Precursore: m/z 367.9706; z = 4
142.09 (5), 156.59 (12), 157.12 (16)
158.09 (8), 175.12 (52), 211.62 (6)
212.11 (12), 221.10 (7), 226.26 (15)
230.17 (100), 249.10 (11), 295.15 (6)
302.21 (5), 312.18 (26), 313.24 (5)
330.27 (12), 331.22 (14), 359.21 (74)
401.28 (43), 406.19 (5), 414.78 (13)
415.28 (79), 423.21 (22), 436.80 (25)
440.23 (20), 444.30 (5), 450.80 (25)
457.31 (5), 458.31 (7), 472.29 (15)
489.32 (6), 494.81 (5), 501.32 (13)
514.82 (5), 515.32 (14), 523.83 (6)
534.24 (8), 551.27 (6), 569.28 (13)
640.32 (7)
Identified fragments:
* 156.59 = y2++
* 158.09 = y1-NH3
* 175.12 = y1
* 212.11 = y3-NH3++
* 230.17 = intact tag
* 295.15 = y2-NH3
* 312.18 = y2
* 331.22 = a1
* 359.21 = b1
* 415.28 = b3++
* 423.21 = y3-NH3
* 440.23 = y3
* 444.30 = a2
* 450.80 = b4++
* 472.29 = b2
* 515.32 = b5++
* 551.27 = y4-H2O
* 569.28 = y4
* 640.32 = y5
Potential peptides:
1. [TMT6plex]-ELK[TMT6plex]AEQHR, confident, 99%
Molecular formula: C58[13C]8H111N17[15N]2O18; Calculated mass: 1467.8564 Da; Explained intensity: 70%; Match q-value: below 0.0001; Protein: Bromodomain adjacent to zinc finger domain protein 1A (BAZ1A, Q9NRL2); Location: 650-657; Precursor neutral mass: 1467.853 Da

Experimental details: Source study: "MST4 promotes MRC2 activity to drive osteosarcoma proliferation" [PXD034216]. Taxon: Homo sapiens. Sample details: strain: SaOS-2; material: osteosarcoma cells; tmt mix: MST4 overexpression and empty vector control, three replicates each. The proteins had been digested by trypsin. Data were collected with HCD fragmentation on Orbitrap Fusion.